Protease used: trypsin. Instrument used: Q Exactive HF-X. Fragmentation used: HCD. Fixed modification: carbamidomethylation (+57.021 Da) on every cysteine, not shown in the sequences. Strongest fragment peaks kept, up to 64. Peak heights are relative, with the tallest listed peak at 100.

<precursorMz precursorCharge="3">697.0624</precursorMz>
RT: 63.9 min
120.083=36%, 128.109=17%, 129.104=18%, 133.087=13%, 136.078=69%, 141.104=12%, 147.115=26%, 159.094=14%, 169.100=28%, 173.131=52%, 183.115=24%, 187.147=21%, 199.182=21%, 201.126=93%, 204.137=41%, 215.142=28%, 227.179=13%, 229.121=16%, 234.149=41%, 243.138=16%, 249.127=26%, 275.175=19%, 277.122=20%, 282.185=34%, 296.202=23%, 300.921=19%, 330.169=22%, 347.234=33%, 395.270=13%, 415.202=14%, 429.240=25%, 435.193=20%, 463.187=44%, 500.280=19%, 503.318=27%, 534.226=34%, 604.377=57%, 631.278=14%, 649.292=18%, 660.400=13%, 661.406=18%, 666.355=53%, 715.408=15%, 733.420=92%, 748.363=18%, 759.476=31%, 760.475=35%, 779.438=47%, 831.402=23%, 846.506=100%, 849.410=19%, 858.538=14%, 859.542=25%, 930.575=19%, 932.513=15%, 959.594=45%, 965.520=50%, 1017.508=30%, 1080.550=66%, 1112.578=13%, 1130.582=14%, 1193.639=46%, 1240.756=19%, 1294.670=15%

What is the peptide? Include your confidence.
FEDGTVVTPALLIETGVISK [very strong]

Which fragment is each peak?
147.12 y1
234.15 y2
347.23 y3
604.38 y6
733.42 y7
846.51 y8
959.59 y9
1240.76 y12
277.12 b2
649.29 b6
748.36 b7
849.41 b8
1017.51 b10
1130.58 b11
129.10 y1-18
215.14 y4-17(2+)
715.41 y7-18
631.28 b6-18
831.40 b8-18
1112.58 b11-18
249.13 a2
282.19 PAL internal
395.27 PALL internal
120.08 immonium F

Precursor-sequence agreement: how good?
+14.3 ppm, based on a calculated m/z of 697.0524.

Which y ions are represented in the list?
y1, y2, y3, y6, y7, y8, y9 and y12.

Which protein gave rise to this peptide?
Large ribosomal subunit protein uL15 (rplO, A0A1D2LJQ8, Brochothrix thermosphacta), residues 85 to 104.

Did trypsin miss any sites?
No, none.